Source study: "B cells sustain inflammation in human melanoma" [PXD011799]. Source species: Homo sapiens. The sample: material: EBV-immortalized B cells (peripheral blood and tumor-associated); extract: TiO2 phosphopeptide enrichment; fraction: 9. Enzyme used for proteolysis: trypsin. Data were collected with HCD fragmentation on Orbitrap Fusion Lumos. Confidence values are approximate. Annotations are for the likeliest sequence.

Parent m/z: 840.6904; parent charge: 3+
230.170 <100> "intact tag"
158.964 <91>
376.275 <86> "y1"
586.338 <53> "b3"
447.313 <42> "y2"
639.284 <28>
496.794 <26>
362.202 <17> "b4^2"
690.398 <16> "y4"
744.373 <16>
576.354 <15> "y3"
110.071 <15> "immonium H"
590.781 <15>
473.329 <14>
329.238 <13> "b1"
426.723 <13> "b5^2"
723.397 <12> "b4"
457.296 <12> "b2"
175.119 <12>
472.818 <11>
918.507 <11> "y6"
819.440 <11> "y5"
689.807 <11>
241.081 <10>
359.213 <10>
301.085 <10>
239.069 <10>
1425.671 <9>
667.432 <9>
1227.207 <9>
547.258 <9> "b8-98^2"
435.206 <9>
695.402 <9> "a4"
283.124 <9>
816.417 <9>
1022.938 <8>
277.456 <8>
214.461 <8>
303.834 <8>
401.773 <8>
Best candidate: (tmt)-VQEHEDS(ph)GDS(ph)EVENEAK(tmt) 99%
Bonds covered: 11 of 16; Measured neutral mass: 2519.049 Da